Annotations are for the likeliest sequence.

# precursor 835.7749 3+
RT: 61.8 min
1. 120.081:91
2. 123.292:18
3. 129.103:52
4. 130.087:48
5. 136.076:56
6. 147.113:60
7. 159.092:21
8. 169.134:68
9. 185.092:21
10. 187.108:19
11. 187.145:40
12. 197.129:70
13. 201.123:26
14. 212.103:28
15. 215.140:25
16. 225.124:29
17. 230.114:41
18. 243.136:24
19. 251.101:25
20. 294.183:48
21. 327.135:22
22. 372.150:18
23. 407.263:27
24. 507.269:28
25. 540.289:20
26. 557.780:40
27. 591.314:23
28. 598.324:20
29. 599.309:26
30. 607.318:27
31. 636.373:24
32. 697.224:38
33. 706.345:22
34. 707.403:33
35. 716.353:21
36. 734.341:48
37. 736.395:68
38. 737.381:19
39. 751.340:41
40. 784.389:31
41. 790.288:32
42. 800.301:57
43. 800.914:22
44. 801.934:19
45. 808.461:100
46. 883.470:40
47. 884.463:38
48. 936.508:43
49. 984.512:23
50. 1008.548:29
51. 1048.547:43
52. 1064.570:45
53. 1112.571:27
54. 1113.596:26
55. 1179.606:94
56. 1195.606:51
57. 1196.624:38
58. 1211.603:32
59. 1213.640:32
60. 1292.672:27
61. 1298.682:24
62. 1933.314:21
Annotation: [(147.113, "y1 +K"), (407.263, "y3 +LF"), (636.373, "y5 +TQ"), (707.403, "y6 +A"), (808.461, "y7 +T"), (936.508, "y8 +Q"), (1064.570, "y9 +Q"), (1179.606, "y10 +D"), (1292.672, "y11 +L"), (197.129, "b2 +VP"), (294.183, "b3 +P"), (736.395, "b7"), (883.470, "b8 +F"), (984.512, "b9 +T"), (1112.571, "b10 +Q"), (1213.640, "b11 +T"), (129.103, "y1-H2O"), (130.087, "y1-NH3"), (591.314, "b6-NH3"), (1195.606, "b11-H2O"), (169.134, "a2"), (185.092, "int(PS)"), (187.145, "int(TL-CO)"), (201.123, "int(SI)"), (212.103, "int(TQ-H2O)"), (215.140, "int(TL)"), (230.114, "int(TQ)"), (372.150, "int(DQQ)"), (120.081, "immonium F")]
Top hit: VPPSINQFTQTLDQQTATQLFK
ID confidence: almost certain
Runners-up: none
PTMs: none | Elemental formula: C112H177N29O36 | Calculated mass: 2504.2911 Da | Error: +4.7 ppm | Precursor neutral mass: 2504.303 Da

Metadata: Sample conditions: organism: Turritopsis sp; material: early stolon; treatment: mechanical injury. The proteins were cleaved with trypsin. Note that the data were acquired on LTQ Orbitrap with HCD fragmentation.